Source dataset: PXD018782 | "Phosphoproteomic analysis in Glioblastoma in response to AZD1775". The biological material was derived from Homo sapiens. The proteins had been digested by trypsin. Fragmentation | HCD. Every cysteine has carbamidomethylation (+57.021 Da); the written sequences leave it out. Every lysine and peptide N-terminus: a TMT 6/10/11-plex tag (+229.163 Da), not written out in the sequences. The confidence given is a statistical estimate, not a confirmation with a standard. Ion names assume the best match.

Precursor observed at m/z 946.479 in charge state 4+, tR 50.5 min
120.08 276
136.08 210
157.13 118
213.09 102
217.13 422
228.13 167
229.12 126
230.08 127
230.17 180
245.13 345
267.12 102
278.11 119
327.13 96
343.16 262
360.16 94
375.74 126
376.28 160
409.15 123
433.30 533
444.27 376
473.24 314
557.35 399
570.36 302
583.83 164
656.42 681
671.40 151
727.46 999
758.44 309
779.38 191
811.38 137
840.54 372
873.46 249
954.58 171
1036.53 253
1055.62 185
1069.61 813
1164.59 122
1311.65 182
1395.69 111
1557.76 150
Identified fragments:
y(1) +K	376.28
y(2) +G	433.30
y(3) +H	570.36
y(4) +T	671.40
y(5) +S	758.44
y(6) +D	873.46
y(7) +Y	1036.53
y(8) +Q	1164.59
y(9) +F	1311.65
y(11)²⁺ +YM[Oxidation]	811.38
b(2) +VD	444.27
b(3) +I	557.35
b(4) +V	656.42
b(5) +A	727.46
b(6) +I	840.54
b(7) +N	954.58
b(8) +D	1069.61
y(11)-CH4SO	1557.76
y(11)-CH4SO²⁺	779.38
int. DP	213.09
int. PF-CO	217.13
int. IN	228.13
int. DI	229.12
int. ND	230.08
int. PF	245.13
int. NY	278.11
int. NDP	327.13
int. IND	343.16
int. DPF	360.16
int. NYM	409.15
int. DPFI	473.24
imm. F	120.08
imm. Y	136.08
cleaved tag	230.17
Ranked matches:
#1 VDIVAINDPFIDLNYMVYM[Oxidation]FQYDSTHGK - 90%
#2 VDIVAINDPFIDLNYM[Oxidation]VYMFQYDSTHGK - 10%
Formula: C168[13C]8H262N36[15N]2O50S2 | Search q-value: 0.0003 | Stretches of unproven order: V1-D2, P9-V17, Y18-M19